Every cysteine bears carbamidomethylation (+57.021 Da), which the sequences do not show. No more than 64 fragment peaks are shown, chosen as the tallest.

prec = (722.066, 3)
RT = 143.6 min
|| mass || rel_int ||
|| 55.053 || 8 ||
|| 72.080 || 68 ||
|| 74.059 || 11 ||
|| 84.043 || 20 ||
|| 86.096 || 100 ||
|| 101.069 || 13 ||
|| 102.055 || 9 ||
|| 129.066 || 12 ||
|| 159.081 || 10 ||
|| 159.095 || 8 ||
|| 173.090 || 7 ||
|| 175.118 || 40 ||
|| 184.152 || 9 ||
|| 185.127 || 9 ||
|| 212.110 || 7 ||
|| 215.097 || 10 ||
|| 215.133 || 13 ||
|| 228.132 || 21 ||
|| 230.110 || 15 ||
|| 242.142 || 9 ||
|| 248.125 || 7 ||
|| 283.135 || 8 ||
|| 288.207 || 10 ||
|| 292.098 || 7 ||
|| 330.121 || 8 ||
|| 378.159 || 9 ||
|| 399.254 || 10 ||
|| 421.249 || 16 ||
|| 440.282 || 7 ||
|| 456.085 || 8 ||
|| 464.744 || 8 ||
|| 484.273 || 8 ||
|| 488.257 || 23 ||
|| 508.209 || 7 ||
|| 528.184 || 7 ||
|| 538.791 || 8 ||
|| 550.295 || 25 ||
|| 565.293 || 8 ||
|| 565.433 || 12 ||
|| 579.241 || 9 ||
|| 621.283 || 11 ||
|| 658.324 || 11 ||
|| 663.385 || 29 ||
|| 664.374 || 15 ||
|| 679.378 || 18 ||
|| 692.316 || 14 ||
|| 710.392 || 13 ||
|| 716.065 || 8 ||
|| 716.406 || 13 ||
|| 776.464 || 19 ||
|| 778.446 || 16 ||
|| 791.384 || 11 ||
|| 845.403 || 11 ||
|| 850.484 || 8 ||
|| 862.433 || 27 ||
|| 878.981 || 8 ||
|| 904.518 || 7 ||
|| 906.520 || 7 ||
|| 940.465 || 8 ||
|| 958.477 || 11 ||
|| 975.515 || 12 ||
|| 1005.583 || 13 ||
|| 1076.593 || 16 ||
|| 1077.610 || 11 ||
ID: LNYTEAVALIATQILEFVR
Assignment confidence: probable, 90%
Also possible: nothing close
Elemental formula: C100H162N24O29
Calculated mass: 2163.1940 Da
Share of listed intensity explained: 62%
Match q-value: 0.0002
Stretches of unproven order: L1-N2, Y3-E5, F17-V18
Peak labels: immonium V at 72.080, immonium T at 74.059, immonium E-H2O at 84.043, immonium L/I at 86.096, immonium Q at 101.069, immonium E at 102.055, internal AT at 173.090, y1 at 175.118, internal AL at 185.127, b2 at 228.132, internal TQ at 230.110, y3 at 421.249, internal QILE at 484.273, y4 at 550.295, b5 at 621.283, y5 at 663.385, b6 at 692.316, p-H2O(3+) at 716.065, p-NH3(3+) at 716.406, y6 at 776.464, b7 at 791.384, b8-NH3 at 845.403, b8 at 862.433, y16-NH3(2+) at 878.981, y7 at 904.518, b9-NH3 at 958.477, b9 at 975.515, y8 at 1005.583, y9 at 1076.593

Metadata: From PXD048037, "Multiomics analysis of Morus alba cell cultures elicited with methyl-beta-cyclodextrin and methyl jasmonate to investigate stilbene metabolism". Derived from Morus alba. Experimental condition: material: suspension culture cells; extract: total protein, phenol extraction, tryptic digest; time: 72 h. Proteins were cut into peptides with trypsin. Recorded with CID fragmentation (instrument: 6550 iFunnel Q-TOF LC/MS).